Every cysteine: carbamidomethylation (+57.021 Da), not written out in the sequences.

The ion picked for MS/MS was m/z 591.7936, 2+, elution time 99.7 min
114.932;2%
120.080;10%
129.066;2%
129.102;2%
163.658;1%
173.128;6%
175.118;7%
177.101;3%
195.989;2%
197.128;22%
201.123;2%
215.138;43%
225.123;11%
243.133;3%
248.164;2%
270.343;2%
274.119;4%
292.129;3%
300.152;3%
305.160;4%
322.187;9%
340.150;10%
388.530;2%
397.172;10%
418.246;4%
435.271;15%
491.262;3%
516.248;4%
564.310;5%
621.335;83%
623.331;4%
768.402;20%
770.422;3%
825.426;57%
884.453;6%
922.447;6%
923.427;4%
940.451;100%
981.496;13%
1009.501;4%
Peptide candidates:
  EIDGFGELFR | 99%
PTMs: none | Explained intensity: 82% | Source protein: Molybdenum cofactor biosynthesis protein B (EIG94_07155, A0AB74E2P0) | Position in protein: 101-110 | Protein's organism: Staphylococcus aureus | Observed mass: 1181.573 Da
Marked peaks: imm. F at 120.08 | y1 at 175.12 | a2 at 215.14 | b2-H2O at 225.12 | b2 at 243.13 | int. GEL at 300.15 | y2-NH3 at 305.16 | y2 at 322.19 | b3-H2O at 340.15 | b4-H2O at 397.17 | y3-NH3 at 418.25 | y3 at 435.27 | y4 at 564.31 | y5 at 621.34 | y6 at 768.40 | y7 at 825.43 | y8-H2O at 922.45 | y8-NH3 at 923.43 | y8 at 940.45

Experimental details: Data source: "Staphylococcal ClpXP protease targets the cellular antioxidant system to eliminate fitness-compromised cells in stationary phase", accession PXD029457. The sample was sourced from Staphylococcus aureus. Proteins were subjected to digestion with trypsin. Data were collected on Orbitrap Fusion Lumos.